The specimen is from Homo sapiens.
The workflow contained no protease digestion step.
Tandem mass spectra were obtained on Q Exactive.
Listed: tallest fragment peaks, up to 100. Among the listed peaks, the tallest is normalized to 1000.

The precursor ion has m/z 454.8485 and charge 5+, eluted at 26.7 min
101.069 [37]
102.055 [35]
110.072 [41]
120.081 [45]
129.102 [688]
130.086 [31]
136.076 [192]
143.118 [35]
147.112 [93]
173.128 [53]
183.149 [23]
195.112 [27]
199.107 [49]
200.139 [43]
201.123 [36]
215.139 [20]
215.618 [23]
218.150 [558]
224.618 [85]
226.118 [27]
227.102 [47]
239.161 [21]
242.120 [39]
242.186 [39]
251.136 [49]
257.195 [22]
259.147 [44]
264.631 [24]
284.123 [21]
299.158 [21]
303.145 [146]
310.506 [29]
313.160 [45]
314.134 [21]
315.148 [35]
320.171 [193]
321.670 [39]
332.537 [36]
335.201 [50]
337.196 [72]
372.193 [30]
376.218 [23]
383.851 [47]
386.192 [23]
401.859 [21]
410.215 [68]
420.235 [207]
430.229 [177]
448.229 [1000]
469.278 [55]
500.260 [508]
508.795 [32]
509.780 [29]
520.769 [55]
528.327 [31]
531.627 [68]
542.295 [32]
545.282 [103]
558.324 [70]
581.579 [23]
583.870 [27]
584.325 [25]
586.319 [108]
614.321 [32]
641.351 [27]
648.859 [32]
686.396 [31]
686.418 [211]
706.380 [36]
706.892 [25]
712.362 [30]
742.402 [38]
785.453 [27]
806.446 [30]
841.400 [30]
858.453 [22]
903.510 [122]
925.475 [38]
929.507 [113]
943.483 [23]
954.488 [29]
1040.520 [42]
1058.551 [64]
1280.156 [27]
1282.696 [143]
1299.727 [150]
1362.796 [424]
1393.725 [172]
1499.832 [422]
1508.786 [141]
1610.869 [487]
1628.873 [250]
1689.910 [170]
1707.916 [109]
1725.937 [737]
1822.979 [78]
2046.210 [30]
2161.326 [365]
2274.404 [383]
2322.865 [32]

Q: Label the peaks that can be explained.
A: [(101.069, "imm. Q"), (102.055, "imm. E"), (129.102, "y1-18"), (130.086, "y1-17"), (136.076, "imm. Y"), (147.112, "y1"), (195.112, "PP internal"), (199.107, "PE-28 internal"), (200.139, "y2-18"), (201.123, "y2-17"), (215.618, "y4(2+)"), (218.150, "y2"), (224.618, "b3(2+)"), (226.118, "QP internal"), (227.102, "PE internal"), (242.186, "LK internal"), (257.195, "KK internal"), (264.631, "b4-17(2+)"), (284.123, "PDA internal"), (303.145, "b2-17"), (310.506, "y9(3+)"), (313.160, "b5-17(2+)"), (314.134, "PES internal"), (320.171, "b2"), (321.670, "b5(2+)"), (335.201, "y6-17(2+)"), (386.192, "b6(2+)"), (420.235, "a3"), (430.229, "y4"), (448.229, "b3"), (469.278, "DKKP internal"), (520.769, "y10-18(2+)"), (545.282, "b4"), (558.324, "y5"), (586.319, "y11(2+)"), (686.418, "y6"), (929.507, "y9"), (1058.551, "y10"), (1282.696, "y12-17"), (1299.727, "y12"), (1499.832, "y14"), (1610.869, "y15-18"), (1628.873, "y15"), (1707.916, "y16-18"), (1725.937, "y16"), (1822.979, "y17")]

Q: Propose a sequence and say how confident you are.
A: YRQPPESLKLEAGDKKPDAK
Assignment confidence: very high, 99%
Alternative assignments: none close

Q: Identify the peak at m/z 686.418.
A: What appears at m/z 686.418 is y6, namely the last 6 residues (KKPDAK), charge 1+.

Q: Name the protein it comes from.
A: NADH dehydrogenase [ubiquinone] iron-sulfur protein 3, mitochondrial (NDUFS3, O75489), residues 245 to 264.

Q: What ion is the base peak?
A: The peak at m/z 448.229 belongs to b3, i.e. the first 3 residues (YRQ), charge 1+.